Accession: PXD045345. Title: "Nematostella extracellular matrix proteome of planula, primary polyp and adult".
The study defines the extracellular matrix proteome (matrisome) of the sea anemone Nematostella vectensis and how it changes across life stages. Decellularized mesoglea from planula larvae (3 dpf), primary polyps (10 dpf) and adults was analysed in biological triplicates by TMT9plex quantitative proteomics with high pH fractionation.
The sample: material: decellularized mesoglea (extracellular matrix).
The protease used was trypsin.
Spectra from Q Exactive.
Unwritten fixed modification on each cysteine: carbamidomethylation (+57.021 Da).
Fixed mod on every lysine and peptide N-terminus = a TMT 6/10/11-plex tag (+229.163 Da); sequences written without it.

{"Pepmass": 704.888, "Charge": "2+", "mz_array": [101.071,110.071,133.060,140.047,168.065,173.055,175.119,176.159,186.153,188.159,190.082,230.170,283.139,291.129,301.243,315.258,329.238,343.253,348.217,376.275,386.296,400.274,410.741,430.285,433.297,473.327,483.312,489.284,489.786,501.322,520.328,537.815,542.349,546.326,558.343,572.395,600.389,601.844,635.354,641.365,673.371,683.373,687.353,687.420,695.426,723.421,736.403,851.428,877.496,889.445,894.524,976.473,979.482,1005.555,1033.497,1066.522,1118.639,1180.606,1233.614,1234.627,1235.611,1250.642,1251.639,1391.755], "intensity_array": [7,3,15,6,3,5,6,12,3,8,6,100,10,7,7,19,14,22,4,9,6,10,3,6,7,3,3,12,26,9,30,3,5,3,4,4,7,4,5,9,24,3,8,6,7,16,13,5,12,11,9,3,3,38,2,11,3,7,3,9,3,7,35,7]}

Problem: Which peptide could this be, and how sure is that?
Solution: ISQDTDSGK
Match confidence: confident

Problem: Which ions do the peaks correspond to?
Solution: 101.07 (immonium Q); 230.17 (cleaved tag); 315.26 (a1); 343.25 (b1); 376.28 (y1); 430.29 (b2); 433.30 (y2); 520.33 (y3); 558.34 (b3); 635.35 (y4); 673.37 (b4); 736.40 (y5); 851.43 (y6); 889.45 (b6); 976.47 (b7); 979.48 (y7); 1033.50 (b8); 1066.52 (y8)

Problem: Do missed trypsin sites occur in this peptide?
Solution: None.